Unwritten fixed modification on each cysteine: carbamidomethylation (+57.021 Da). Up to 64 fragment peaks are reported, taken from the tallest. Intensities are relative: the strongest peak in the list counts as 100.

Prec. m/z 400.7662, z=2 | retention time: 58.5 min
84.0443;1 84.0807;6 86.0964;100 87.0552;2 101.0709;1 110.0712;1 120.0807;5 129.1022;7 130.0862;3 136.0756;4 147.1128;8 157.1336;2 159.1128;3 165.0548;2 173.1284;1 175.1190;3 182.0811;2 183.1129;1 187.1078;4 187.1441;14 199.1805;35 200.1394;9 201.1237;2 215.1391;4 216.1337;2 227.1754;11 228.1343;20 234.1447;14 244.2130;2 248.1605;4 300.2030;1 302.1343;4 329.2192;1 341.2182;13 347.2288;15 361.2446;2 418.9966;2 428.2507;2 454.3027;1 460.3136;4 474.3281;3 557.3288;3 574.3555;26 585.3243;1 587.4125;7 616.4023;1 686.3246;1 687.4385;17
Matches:
- LLNILSK (possible)
- LINIISK (possible)
These differ only by I and L, which have the same mass.
Ions assigned (best match):
Imm-K-NH3: 84.08
Imm-L/I: 86.10
Imm-N: 87.06
y1-H2O: 129.10
y1-NH3: 130.09
y1: 147.11
int LS-CO: 173.13
int LS-H2O: 183.11
a2: 199.18
int LN-CO: 200.14
int LS: 201.12
y2-H2O: 216.13
b2: 227.18
int LN: 228.13
y2: 234.14
y3-H2O: 329.22
b3: 341.22
y3: 347.23
int NILS: 428.25
b4: 454.30
y4: 460.31
y5-NH3: 557.33
y5: 574.36
y6: 687.44

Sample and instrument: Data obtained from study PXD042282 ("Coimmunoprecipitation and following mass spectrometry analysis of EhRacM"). Sample: Entamoeba histolytica HM-1:IMSS. The sample: strain: HM-1:IMSS; material: trophozoites; genotype: HA-EhRacM overexpression; treatment: DSP crosslinking; medium: BIS medium; extract: anti-HA co-immunoprecipitation eluate. The digestion used trypsin. MS used: Orbitrap Fusion Lumos.